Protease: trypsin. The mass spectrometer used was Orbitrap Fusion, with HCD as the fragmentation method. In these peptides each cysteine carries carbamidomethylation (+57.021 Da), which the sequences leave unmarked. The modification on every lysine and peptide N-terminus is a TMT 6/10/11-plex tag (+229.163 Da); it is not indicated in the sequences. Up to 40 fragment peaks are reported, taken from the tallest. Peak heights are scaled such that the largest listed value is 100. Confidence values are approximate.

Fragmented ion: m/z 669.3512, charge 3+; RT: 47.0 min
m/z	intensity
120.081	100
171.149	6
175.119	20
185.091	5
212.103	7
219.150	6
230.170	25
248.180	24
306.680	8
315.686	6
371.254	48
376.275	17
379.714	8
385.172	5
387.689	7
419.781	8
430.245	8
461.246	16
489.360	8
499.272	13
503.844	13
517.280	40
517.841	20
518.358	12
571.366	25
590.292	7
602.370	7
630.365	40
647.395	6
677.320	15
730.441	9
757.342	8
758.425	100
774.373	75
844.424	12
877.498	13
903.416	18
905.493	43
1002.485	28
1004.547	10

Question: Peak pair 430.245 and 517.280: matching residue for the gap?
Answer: It works out to 87.035, which fits serine (S) (residue mass 87.032).

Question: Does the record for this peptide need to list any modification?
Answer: Modifications to report: none.

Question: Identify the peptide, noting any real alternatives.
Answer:
  EASLQFVVEPSEATNR [99%]

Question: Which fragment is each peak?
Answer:
  120.081 immonium F
  175.119 y1
  185.091 int PS
  230.170 cleaved tag
  385.172 int PSEA
  387.689 y7++
  430.245 b2
  461.246 y4
  499.272 b3-H2O
  517.280 b3
  590.292 y5
  602.370 a4
  630.365 b4
  677.320 y6
  757.342 y7-NH3
  758.425 b5
  774.373 y7
  877.498 a6
  903.416 y8
  905.493 b6
  1002.485 y9

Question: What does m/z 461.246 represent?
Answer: m/z 461.246 = y4; the last 4 residues (ATNR), charge 1+.

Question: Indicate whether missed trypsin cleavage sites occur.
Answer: Count: 0.

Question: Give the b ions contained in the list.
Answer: b2, b3, b4, b5 and b6.

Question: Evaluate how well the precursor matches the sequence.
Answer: theoretical_mz=669.3513; error=-0.1 ppm.